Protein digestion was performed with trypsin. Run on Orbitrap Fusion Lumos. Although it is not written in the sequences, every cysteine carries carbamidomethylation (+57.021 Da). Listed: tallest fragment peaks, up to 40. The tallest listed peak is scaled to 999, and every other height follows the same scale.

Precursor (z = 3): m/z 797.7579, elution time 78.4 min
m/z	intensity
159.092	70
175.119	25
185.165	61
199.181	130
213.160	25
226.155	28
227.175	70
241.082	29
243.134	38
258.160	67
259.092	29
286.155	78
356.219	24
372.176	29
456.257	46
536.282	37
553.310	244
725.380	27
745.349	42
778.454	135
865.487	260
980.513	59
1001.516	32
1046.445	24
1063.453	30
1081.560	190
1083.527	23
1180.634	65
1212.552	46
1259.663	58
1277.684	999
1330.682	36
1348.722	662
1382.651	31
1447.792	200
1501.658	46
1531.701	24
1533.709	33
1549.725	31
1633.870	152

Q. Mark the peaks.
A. [(175.119, "y1"), (456.257, "y4"), (553.310, "y5"), (778.454, "y7"), (865.487, "y8"), (980.513, "y9"), (1081.560, "y10"), (1180.634, "y11"), (1277.684, "y12"), (1348.722, "y13"), (1447.792, "y14"), (1633.870, "y15"), (227.175, "b2"), (356.219, "b3"), (536.282, "y5-NH3"), (1259.663, "y12-H2O"), (199.181, "a2"), (226.155, "PK internal"), (241.082, "EE-H2O internal"), (243.134, "LE internal"), (258.160, "VW-CO internal"), (259.092, "EE internal"), (286.155, "VW internal"), (372.176, "LEE internal"), (159.092, "W immonium")]

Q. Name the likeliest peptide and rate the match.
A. LLEESSVWVAPVTDSPKPPPSR
Posterior probability: 0.99

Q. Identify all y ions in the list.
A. y1, y4, y5, y7, y8, y9, y10, y11, y12, y13, y14 and y15.

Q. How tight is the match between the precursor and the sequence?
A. The computed m/z is 797.7567; the error is therefore +1.5 ppm.